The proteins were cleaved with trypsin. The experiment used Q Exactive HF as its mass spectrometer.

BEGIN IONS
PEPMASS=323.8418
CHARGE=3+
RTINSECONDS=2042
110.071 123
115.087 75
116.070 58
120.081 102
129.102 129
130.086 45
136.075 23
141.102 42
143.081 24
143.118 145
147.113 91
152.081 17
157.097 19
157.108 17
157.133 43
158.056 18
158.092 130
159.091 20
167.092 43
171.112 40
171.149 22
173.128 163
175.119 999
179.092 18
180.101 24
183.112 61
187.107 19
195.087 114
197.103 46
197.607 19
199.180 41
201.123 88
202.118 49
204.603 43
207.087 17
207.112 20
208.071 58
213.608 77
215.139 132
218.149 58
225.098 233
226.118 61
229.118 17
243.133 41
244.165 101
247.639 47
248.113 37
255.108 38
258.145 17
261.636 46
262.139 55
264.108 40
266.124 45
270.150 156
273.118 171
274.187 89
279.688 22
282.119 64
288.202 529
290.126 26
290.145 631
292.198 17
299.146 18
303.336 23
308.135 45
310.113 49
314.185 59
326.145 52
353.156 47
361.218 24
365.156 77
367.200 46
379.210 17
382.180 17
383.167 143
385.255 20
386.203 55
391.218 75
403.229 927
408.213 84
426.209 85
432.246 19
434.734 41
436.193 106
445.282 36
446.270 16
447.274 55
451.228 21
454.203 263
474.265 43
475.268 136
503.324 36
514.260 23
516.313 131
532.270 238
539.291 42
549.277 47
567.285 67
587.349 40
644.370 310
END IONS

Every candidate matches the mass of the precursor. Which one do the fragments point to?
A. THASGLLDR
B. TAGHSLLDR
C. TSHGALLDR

TSHGALLDR, choice C. Count the b and y ions that match: 8 for A, 8 for B and 13 for C.

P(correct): 0.99
Peak assignments: imm(H) 110.071, y(1)-H2O 157.108, y(1)-NH3 158.092, internal HG-CO 167.092, y(1) 175.119, internal HG 195.087, internal SH-CO 197.103, internal LD-CO 201.123, y(3)²⁺ 202.118, internal SH-H2O 207.087, internal SH 225.098, internal LD 229.118, internal SHG-H2O 264.108, internal HGA 266.124, y(2)-NH3 273.118, internal SHG 282.119, y(2) 290.145, b(3)-H2O 308.135, b(3) 326.145, internal SHGA 353.156, b(4)-H2O 365.156, internal HGAL 379.210, b(4) 383.167, y(3)-NH3 386.203, y(7)²⁺ 391.218, y(3) 403.229, a(5) 426.209, y(8)²⁺ 434.734, b(5)-H2O 436.193, b(5) 454.203, y(4) 516.313, a(6) 539.291, b(6)-H2O 549.277, b(6) 567.285, y(5) 587.349, y(6) 644.370